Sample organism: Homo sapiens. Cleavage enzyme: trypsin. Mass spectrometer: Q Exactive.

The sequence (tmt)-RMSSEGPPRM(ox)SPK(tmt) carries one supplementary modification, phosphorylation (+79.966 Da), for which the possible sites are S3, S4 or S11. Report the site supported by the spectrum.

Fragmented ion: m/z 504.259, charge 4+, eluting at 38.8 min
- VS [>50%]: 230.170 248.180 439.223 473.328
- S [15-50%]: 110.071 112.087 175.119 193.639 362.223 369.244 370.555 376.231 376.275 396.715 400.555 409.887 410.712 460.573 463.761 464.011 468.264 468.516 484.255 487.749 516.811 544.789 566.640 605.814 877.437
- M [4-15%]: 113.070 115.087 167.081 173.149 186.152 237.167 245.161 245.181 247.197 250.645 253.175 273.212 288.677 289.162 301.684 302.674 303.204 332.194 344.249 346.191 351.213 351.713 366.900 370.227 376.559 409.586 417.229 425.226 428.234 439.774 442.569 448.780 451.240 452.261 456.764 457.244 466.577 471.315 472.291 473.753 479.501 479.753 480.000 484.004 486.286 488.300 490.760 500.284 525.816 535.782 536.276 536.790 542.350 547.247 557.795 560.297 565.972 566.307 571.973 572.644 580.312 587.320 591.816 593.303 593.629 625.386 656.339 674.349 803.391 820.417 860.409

The residue carrying it is S11: (tmt)-RMSSEGPPRM(ox)S(ph)PK(tmt). Localization to S11 is in line with b9^3+ at 409.887, b6^2+ at 439.223 and b7^2+ at 487.749; localization to S4 is not. S11 fits b9^3+ at 409.887, b6^2+ at 439.223 and b7^2+ at 487.749; the alternative, S3, fails to.

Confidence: 0.90
Fragment matches:
mz,ion
112.087,imm R-NH3
193.639,b1^2+
230.170,intact tag
237.167,y2^2+
250.645,b2-NH3^2+
302.674,b3^2+
346.191,b4^2+
351.213,internal-PPR
376.275,y1
409.887,b9^3+
410.712,b5^2+
439.223,b6^2+
473.328,y2
487.749,b7^2+
500.284,b2-NH3
536.276,b8^2+
542.350,y3-H3PO4
587.320,b3-NH3
605.814,b9-NH3^2+
674.349,b4-NH3
803.391,b5-NH3
820.417,b5
860.409,b6-NH3
877.437,b6